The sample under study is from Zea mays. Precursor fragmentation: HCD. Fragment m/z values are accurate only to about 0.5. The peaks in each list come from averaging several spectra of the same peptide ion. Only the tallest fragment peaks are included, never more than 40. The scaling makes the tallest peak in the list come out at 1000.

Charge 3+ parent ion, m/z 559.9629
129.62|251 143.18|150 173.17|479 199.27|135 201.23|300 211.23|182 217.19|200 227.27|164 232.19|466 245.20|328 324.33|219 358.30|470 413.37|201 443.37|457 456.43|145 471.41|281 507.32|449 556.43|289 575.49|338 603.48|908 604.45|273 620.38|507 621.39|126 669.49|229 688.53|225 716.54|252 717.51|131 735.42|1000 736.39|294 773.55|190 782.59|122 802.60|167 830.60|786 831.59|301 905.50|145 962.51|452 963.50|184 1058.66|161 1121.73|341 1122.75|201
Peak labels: y2 +GR (232.19); y4 +C(cam)D (507.32); y5 +L (620.38); y6 +D (735.42); y8 +GI (905.50); y9 +G (962.51); b4 (456.43); b5 +F (603.48); b6 +I (716.54); b7 +G (773.55); b8 +G (830.60); b10 +ID (1058.66); a5 (575.49); a6 (688.53); b5 isotope (604.45); y5 isotope (621.39); b6 isotope (717.51); y6 isotope (736.39); b8 isotope (831.59); y9 isotope (963.50)
First choice: RIVSFIGGIDLC(cam)DGR (confidence 99%)
Mods: carbamidomethylation on C12
Theoretical neutral mass: 1676.8668 Da
Backbone bonds with an ion: 9 of 14
From protein: Phospholipase D alpha 1 (PLD1, Q43270)
Residues: 354-368
Taxon: Zea mays
Order not fixed by the main ion series: R1-S4, C12-D13, G14-R15